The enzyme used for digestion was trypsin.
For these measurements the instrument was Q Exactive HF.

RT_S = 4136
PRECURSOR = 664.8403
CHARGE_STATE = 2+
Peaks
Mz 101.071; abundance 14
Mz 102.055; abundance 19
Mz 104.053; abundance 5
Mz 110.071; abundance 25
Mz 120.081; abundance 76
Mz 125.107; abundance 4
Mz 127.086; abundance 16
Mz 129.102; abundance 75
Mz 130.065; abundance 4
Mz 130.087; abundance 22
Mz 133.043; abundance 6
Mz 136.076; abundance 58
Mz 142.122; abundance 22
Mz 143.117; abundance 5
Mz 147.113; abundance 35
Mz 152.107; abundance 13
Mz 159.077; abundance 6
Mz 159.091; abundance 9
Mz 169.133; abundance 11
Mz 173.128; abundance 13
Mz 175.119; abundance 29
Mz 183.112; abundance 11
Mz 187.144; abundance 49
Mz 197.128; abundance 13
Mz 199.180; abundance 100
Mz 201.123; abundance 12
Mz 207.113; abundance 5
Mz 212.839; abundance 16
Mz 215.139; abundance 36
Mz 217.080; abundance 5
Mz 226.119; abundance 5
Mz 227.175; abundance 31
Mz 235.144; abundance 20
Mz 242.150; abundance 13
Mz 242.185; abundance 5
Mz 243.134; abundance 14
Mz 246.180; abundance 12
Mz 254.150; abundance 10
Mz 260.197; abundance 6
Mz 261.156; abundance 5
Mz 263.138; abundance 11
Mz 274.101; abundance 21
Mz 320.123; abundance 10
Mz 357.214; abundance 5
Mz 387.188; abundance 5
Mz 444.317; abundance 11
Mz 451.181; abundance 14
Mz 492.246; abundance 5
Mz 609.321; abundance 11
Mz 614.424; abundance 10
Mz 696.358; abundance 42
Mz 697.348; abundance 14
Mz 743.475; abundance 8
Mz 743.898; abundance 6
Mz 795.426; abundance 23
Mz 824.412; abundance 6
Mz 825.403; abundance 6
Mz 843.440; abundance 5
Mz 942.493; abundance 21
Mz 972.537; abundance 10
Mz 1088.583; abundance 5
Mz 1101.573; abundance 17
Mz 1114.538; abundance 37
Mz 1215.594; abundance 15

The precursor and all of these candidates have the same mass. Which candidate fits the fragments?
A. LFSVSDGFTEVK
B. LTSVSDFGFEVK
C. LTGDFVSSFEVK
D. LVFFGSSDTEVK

Answer: C

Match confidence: 0.99
Annotation:
ion	m/z
immonium E	102.055
immonium F	120.081
y1-H2O	129.102
y1-NH3	130.087
y1	147.113
a2	187.144
b2-H2O	197.128
b2	215.139
y2	246.180
b3-H2O	254.150
int GDF	320.123
y3-H2O	357.214
b4	387.188
int SSFE	451.181
y5	609.321
y6	696.358
y7	795.426
y8	942.493
y10	1114.538
y11	1215.594